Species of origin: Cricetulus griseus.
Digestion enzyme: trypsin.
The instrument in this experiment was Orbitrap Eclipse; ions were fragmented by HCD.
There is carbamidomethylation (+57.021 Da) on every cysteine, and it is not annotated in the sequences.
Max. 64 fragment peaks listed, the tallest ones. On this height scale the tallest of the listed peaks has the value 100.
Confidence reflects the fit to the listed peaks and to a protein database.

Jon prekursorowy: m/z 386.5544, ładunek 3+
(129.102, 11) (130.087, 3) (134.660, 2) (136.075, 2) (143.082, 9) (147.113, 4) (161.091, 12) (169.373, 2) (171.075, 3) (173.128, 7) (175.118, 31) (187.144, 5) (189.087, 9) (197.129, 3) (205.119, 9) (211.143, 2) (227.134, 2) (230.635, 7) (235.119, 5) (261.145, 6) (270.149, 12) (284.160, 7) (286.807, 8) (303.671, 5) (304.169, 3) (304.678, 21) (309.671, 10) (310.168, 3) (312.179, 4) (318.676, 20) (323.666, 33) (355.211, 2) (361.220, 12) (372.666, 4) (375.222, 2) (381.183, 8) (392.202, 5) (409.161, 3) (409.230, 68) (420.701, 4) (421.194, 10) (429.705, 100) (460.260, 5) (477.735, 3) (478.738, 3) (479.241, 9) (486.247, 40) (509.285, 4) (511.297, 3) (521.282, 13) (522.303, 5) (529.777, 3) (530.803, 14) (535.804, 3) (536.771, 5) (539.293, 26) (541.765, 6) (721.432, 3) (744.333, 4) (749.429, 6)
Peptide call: PTRPSPLPHR (prob. 99%)
Theoretical neutral mass: 1156.6465 Da; Intensity explained: 37%; Bond coverage: 7 of 9; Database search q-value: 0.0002; Protein match: KH domain-containing, RNA-binding, signal transduction-associated protein 1 (Khdrbs1, G3H953); Location: 34-43; Taxon: Cricetulus griseus; Specificity: one end was not made by the enzyme; Stretches of unproven order: T2-R3, P4-S5
Peak labels:
| m/z | ion |
|---|---|
| 175.12 | y1 |
| 312.18 | y2 |
| 409.23 | y3 |
| 205.12 | y3(2+) |
| 530.80 | y9(2+) |
| 355.21 | b3 |
| 539.29 | b5 |
| 270.15 | b5(2+) |
| 318.68 | b6(2+) |
| 749.43 | b7 |
| 375.22 | b7(2+) |
| 392.20 | y3-NH3 |
| 521.28 | b5-H2O |
| 261.15 | b5-H2O(2+) |
| 309.67 | b6-H2O(2+) |
| 511.30 | a5 |
| 721.43 | a7 |